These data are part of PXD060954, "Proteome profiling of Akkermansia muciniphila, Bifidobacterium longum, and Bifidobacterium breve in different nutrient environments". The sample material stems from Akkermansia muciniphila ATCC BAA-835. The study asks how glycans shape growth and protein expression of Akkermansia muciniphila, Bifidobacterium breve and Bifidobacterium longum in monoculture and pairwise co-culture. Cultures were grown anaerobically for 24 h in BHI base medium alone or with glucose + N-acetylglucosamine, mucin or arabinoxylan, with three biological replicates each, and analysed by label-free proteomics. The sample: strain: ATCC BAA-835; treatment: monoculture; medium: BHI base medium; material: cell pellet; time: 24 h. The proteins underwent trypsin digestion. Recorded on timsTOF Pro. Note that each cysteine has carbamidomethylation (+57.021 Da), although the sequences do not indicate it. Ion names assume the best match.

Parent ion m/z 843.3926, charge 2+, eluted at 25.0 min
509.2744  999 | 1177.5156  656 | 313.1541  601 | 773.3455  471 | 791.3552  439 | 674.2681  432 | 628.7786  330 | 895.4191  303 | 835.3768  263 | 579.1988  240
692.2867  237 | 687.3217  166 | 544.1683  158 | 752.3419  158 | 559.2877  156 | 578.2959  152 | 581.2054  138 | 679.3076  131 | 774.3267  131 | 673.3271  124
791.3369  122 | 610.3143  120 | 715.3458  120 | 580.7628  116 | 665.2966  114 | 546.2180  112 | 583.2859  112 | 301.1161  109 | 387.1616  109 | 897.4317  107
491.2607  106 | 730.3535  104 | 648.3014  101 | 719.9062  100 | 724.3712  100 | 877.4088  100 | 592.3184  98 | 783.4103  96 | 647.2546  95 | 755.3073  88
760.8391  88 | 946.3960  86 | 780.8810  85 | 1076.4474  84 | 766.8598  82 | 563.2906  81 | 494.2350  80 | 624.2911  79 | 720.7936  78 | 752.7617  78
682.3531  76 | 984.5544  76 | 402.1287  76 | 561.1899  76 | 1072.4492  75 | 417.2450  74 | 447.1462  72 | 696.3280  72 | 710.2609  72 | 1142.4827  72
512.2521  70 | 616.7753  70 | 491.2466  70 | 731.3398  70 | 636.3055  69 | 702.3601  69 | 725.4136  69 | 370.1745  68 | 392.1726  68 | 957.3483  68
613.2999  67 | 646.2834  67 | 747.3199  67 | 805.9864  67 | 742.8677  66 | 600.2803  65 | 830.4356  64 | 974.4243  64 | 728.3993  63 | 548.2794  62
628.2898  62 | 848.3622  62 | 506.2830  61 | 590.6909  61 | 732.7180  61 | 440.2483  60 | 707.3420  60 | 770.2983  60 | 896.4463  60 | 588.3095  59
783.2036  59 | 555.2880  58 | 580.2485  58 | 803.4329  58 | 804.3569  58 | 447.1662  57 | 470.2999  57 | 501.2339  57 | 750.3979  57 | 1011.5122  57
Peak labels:
- y2 +FF, 313.1541
- y4 +PV, 509.2744
- y5 +T, 610.3143
- y6 +N, 724.3712
- y8 +GN, 895.4191
- b3 +EGN, 301.1161
- b5 +YD, 579.1988
- b6 +L, 692.2867
- b7 +V, 791.3552
- b8 +G, 848.3622
- b10 +NN, 1076.4474
- b11 +T, 1177.5156
- y4-H2O, 491.2607
- y5-H2O, 592.3184
- y6-NH3, 707.3420
- y8-H2O, 877.4088
- b4-NH3, 447.1462
- b5-H2O, 561.1899
- b6-H2O, 674.2681
- b7-H2O, 773.3455
- b7-NH3, 774.3267
- int(GNNT), 387.1616
- int(YDLV), 491.2466
Likeliest peptide: EGNYDLVGNNTPVFF, very strong
Mods: none; Elemental formula: C77H108N18O25; Calculated mass: 1684.7733 Da; Matched intensity: 45%; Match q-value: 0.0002; Source protein: Catalase (Amuc_2070, B2UPA8); Organism: Akkermansia muciniphila; Measured neutral mass: 1684.771 Da; Termini: one end was not made by the enzyme; Residues whose order the peaks leave open: E1-N3, Y4-D5, P12-V13